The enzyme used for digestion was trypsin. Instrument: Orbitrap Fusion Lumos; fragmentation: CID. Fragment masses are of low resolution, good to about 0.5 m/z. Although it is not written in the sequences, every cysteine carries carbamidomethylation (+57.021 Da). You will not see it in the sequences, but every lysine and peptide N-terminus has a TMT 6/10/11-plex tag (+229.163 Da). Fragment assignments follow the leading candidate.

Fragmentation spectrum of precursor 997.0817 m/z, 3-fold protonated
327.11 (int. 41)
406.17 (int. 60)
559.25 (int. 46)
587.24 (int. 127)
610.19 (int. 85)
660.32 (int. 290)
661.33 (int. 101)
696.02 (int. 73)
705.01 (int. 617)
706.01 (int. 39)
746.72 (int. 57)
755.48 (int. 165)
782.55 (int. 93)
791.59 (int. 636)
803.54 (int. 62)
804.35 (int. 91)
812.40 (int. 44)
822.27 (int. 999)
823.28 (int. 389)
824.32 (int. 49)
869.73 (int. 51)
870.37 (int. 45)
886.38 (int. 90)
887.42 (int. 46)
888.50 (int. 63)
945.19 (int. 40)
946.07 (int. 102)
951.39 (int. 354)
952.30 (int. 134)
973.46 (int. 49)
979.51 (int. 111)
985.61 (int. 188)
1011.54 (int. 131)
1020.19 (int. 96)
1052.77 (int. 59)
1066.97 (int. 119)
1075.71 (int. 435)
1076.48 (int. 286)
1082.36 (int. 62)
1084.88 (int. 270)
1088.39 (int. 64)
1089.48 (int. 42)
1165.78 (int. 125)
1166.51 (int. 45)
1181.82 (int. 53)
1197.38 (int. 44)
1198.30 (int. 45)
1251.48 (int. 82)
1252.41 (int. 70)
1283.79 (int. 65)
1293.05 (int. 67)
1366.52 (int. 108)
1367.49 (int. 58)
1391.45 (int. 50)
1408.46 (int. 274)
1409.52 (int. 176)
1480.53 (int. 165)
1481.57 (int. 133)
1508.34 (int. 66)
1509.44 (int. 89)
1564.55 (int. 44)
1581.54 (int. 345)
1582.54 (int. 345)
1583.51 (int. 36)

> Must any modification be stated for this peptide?
Yes. Modification entry: oxidation on M21.

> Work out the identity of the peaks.
y4 (406.17) | b3 (559.25) | y6 (610.19) | b4 (660.32) | b4 iso1 (661.33) | y13^2 (705.01) | y14^2 (755.48) | b12-H2O^2 (782.55) | b12^2 (791.59) | y8-H2O (804.35) | y15^2 (812.40) | y8 (822.27) | y8 iso1 (823.28) | y16^2 (869.73) | b6 (886.38) | b6 iso1 (887.42) | y9 or y17^2 (951.39) | b7 (973.46) | b16^2 (1020.19) | b17-H2O^2 (1075.71) | y10 (1082.36) | b17^2 (1084.88) | b8 (1088.39) | b8 iso1 (1089.48) | y21^2 (1165.78) | y11 (1197.38) | b9 (1251.48) | b9 iso1 (1252.41) | b10 (1366.52) | b10 iso1 (1367.49) | y13-NH3 (1391.45) | y13 (1408.46) | y13 iso1 (1409.52) | b11 (1480.53) | b11 iso1 (1481.57) | y14 (1509.44) | b12-NH3 (1564.55) | b12 (1581.54) | b12 iso1 (1582.54)

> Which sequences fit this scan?
QNSTPESDYDNTPNDMEPDGM(ox)GSSR (99%)

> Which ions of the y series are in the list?
y4, y6, y8, y10, y11, y13, y14, y15, y16 and y21.

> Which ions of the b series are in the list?
b3, b4, b6, b7, b8, b9, b10, b11, b12, b16 and b17.